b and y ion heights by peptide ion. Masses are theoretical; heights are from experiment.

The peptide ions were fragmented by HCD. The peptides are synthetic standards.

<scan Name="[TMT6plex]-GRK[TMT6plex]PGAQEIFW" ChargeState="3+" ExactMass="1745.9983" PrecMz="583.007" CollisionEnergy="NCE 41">
<masses>1282.763 1153.721 800.551 771.961 698.427 641.885 577.364 513.335 477.816 443.293 400.779 352.166 205.097</masses>
<heights>0.030 0.010 0.010 0.010 0.080 1.000 0.410 0.130 0.030 0.040 0.050 0.100 0.270</heights>
<ion>"b8" "b7" "b3" "b10(2+)" "b9(2+)" "b8(2+)" "b7(2+)" "b6(2+)" "b5(2+)" "b2" "b3(2+)" "y2" "y1"</ion>
</scan>

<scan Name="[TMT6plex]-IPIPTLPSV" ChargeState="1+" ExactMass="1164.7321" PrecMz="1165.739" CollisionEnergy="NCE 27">
<masses>1048.660 961.628 864.576 823.492 751.492 726.440 650.444 613.356 553.391 440.307 415.255 343.254 302.171</masses>
<heights>0.030 0.020 0.920 0.590 0.210 0.010 0.020 0.450 1.000 0.060 0.040 0.460 0.150</heights>
<ion>"b8" "b7" "b6" "y8" "b5" "y7" "b4" "y6" "b3" "b2" "y4" "b1" "y3"</ion>
</scan>

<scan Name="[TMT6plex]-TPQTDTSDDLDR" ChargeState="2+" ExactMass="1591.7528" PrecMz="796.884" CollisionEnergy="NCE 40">
<masses>1262.550 1190.537 1165.497 1075.510 1037.438 936.391 873.452 821.364 772.404 720.316 657.377 633.284 631.778 556.329 518.257 403.230 331.218 290.146 175.119</masses>
<heights>0.190 0.070 0.030 0.040 0.090 0.050 0.050 0.380 0.180 0.060 0.050 0.040 0.020 0.120 0.490 0.670 0.740 0.090 1.000</heights>
<ion>"y11" "b9" "y10" "b8" "y9" "y8" "b6" "y7" "b5" "y6" "b4" "y5" "y11(2+)" "b3" "y4" "y3" "b1" "y2" "y1"</ion>
</scan>

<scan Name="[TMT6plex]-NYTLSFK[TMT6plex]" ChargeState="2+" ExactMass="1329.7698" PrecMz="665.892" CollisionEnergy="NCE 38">
<masses>987.571 955.509 824.508 808.440 723.460 721.408 610.376 608.324 523.344 507.276 376.276 344.213</masses>
<heights>0.170 0.060 0.320 0.280 0.330 0.360 0.690 0.610 0.410 0.520 0.920 1.000</heights>
<ion>"y6" "b6" "y5" "b5" "y4" "b4" "y3" "b3" "y2" "b2" "y1" "b1"</ion>
</scan>

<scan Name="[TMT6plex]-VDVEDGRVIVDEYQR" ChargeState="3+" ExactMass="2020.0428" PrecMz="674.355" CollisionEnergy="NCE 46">
<masses>1021.531 922.463 844.425 809.379 789.400 787.404 778.412 713.891 710.310 675.344 672.377 656.377 617.831 606.843 595.283 550.301 543.334 500.767 466.241 444.266 329.239 303.178 175.119</masses>
<heights>0.090 0.140 0.060 0.160 0.040 0.240 0.030 0.200 0.140 0.020 0.180 0.020 0.190 0.050 0.500 0.040 0.250 0.180 0.290 1.000 0.280 0.120 0.990</heights>
<ion>"y8" "y7" "b6" "y6" "y13(2+)" "b5" "b12(2+)" "b11(2+)" "y5" "y11(2+)" "b4" "b10(2+)" "y10(2+)" "b9(2+)" "y4" "b8(2+)" "b3" "b7(2+)" "y3" "b2" "b1" "y2" "y1"</ion>
</scan>

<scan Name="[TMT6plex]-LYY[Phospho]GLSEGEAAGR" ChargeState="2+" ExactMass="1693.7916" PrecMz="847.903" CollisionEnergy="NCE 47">
<masses>1135.527 1006.485 946.459 919.453 889.437 806.369 776.353 749.347 689.321 560.279 506.318 503.257 374.215 343.254 303.178 232.140 175.119</masses>
<heights>0.030 0.030 0.080 0.140 0.050 0.370 0.100 0.190 0.090 0.470 0.530 0.070 0.580 1.000 0.200 0.240 0.690</heights>
<ion>"b7" "b6" "y10" "b5" "y9" "b4" "y8" "b3" "y7" "y6" "b2" "y5" "y4" "b1" "y3" "y2" "y1"</ion>
</scan>

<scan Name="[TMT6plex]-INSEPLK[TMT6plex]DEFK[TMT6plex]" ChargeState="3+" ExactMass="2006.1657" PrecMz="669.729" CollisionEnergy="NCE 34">
<masses>1334.808 883.509 832.967 816.456 775.945 767.414 742.922 732.429 678.400 673.372 667.908 652.387 620.887 562.839 544.329 523.344 457.297 376.276 343.254</masses>
<heights>0.025 0.025 0.350 0.075 0.150 0.150 0.175 0.050 0.650 0.500 1.000 0.400 0.225 0.100 0.100 0.175 0.125 0.175 0.300</heights>
<ion>"y7" "b6" "y10(2+)" "b10(2+)" "y9(2+)" "y4" "b9(2+)" "y8(2+)" "b8(2+)" "b4" "y7(2+)" "y3" "b7(2+)" "y5(2+)" "b3" "y2" "b2" "y1" "b1"</ion>
</scan>

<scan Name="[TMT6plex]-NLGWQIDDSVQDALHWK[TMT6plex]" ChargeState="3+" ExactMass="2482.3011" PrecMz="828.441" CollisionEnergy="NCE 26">
<masses>1784.902 1671.818 1600.781 1542.775 1485.754 1427.748 1357.695 1312.721 1258.627 1225.689 1171.594 1126.621 1070.555 1056.568 1054.524 1014.013 998.562 985.502 961.484 941.541 892.462 883.535 828.433 812.498 771.891 714.378 700.398 699.414 656.864 613.348 563.814 562.355 514.319 499.785 457.297 442.271 406.753 376.276 350.211 344.213</masses>
<heights>0.005 0.002 0.005 0.001 0.002 0.001 0.008 0.001 0.006 0.001 0.014 0.007 0.002 0.012 0.009 0.005 0.010 0.003 0.026 0.012 0.003 0.007 1.000 0.014 0.003 0.013 0.033 0.053 0.024 0.004 0.009 0.068 0.009 0.007 0.010 0.023 0.010 0.037 0.048 0.008</heights>
<ion>"b14" "b13" "b12" "y11" "b11" "y10" "b10" "y9" "b9" "y8" "b8" "y7" "y16(2+)" "b7" "b16(2+)" "y15(2+)" "y6" "y14(2+)" "b15(2+)" "b6" "y13(2+)" "y5" "y12(2+)" "y4" "y11(2+)" "y10(2+)" "b4" "y3" "y9(2+)" "y8(2+)" "y7(2+)" "y2" "b3" "y6(2+)" "b2" "y5(2+)" "y4(2+)" "y1" "y3(2+)" "b1"</ion>
</scan>